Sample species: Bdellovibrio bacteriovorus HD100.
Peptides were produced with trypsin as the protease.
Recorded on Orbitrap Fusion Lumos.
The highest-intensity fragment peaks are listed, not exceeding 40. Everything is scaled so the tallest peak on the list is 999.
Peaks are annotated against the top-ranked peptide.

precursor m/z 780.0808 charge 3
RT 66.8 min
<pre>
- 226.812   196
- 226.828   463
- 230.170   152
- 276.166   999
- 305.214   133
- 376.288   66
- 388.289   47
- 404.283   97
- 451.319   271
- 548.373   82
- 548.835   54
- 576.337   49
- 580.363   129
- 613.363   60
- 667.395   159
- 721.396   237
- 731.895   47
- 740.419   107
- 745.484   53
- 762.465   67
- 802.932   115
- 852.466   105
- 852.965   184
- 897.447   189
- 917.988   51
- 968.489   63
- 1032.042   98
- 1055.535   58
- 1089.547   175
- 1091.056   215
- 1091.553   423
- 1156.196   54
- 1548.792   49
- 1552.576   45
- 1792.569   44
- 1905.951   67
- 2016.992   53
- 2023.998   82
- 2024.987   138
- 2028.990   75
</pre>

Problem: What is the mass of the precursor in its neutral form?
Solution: 2337.221 Da, calculated as (m/z − 1.00728) × 3.

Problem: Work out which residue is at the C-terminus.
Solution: Arginine (R).

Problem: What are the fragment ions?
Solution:
276.166,y2 +TR
897.447,y7
404.283,b1 +[TMTpro]-V
548.835,b4^2 +MK[TMTpro]E
613.363,b5^2 +E
721.396,b7^2 +TD
802.932,b8^2 +Y
852.466,b9^2 +V
917.988,b10^2 +M
1032.042,b12^2 +ID
376.288,a1
305.214,intact tag
852.965,b9^2+i

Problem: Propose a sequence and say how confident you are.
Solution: {"[TMTpro]-VMK[TMTpro]EETDYVMIDTR": "almost certain, 99%"}

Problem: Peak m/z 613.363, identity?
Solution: Ion: b5^2. m/z: 613.363. Corresponds to the first 5 residues (VMKEE), charge 2+.

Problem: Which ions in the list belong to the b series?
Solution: b1, b4, b5, b7, b8, b9, b10 and b12.